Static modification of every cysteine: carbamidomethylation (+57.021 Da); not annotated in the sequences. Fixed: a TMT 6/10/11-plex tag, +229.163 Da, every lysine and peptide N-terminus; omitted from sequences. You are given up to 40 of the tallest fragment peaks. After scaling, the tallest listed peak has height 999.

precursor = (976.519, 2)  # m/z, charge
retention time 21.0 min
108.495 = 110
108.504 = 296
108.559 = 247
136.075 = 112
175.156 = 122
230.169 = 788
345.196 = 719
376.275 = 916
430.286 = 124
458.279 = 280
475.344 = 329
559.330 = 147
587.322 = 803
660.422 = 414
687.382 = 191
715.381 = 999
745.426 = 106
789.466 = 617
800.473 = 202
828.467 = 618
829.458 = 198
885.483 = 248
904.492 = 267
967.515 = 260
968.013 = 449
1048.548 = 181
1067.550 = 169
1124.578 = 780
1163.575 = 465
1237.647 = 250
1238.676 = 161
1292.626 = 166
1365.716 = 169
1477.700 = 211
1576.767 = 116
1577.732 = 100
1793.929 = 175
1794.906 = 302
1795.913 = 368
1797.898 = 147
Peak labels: 376.275 -> y1 +K | 475.344 -> y2 +V | 660.422 -> y4 +GQ | 789.466 -> y5 +E | 904.492 -> y6 +D | 1067.550 -> y7 +Y | 1124.578 -> y8 +G | 1365.716 -> y10 +QI | 345.196 -> b1 +D | 458.279 -> b2 +L | 587.322 -> b3 +E | 715.381 -> b4 +Q | 828.467 -> b5 +I | 885.483 -> b6 +G | 1048.548 -> b7 +Y | 1163.575 -> b8 +D | 1292.626 -> b9 +E | 1477.700 -> b11 +GQ | 1576.767 -> b12 +V | 430.286 -> a2 | 559.330 -> a3 | 687.382 -> a4 | 800.473 -> a5 | 967.515 -> prec-18^2+ | 968.013 -> prec-17^2+ | 136.075 -> immonium Y | 230.169 -> intact tag
Ranked matches:
  DLEQIGYDEGQVK, confident
PTMs: only the fixed ones
Elemental formula: C80[13C]8H140N18[15N]2O29
Calculated mass: 1951.0304 Da
Protein's organism: Qipengyuania flava
Residues whose order the peaks leave open: G10-Q11

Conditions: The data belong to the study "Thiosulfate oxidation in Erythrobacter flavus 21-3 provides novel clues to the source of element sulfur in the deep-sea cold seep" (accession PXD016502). Source species: Qipengyuania flava. Enzymatic digestion was performed using trypsin. Which instrument and fragmentation? Q Exactive Plus and HCD.